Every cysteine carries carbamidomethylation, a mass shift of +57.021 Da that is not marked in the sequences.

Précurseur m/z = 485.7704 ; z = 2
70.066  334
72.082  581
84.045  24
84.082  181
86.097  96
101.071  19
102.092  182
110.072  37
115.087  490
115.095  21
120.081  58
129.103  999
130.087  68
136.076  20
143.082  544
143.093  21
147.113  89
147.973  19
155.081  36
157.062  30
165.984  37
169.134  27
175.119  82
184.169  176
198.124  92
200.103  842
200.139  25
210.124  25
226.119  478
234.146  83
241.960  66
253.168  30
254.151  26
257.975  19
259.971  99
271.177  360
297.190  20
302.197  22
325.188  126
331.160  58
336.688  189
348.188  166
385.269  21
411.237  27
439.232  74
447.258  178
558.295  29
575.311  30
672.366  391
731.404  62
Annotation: y1 +K 147.113, y2 +S 234.146, y3 +N 348.188, y4 +V 447.258, y5 +Q 575.311, y6 +P 672.366, y6^2 336.688, b2 +AA 143.082, b3 +G 200.103, y1-18 129.103, y1-17 130.087, y3-17 331.160, y5-17 558.295, a2 115.087, PQ-28 internal 198.124, PQ internal 226.119, GVP internal 254.151, VPQ internal 325.188, PQVN internal 439.232, immonium P 70.066, immonium V 72.082, immonium Q-17 84.045, immonium K-17 84.082, immonium Q 101.071
Candidate peptides: {"AAGVPQVNSK": 0.99}
Molecular formula: C41H71N13O14; Calculated mass: 969.5243 Da; Mass error: +2.0 ppm; Explained intensity: 79%; Backbone bonds with an ion: 8 of 9; Protein: Neurabin-2 (PPP1R9B, Q96SB3); Residues: 233-242; Observed mass: 969.526 Da; Order not fixed by the main ion series: none

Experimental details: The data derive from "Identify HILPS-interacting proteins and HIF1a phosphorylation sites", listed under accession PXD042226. Organism(s): Homo sapiens. Experimental condition: material: in vitro kinase reaction (recombinant GST-HIF1a); treatment: kinase: PLK1 K82R (kinase-dead control). The peptides come from proteins digested with trypsin. Instrument: Q Exactive, HCD.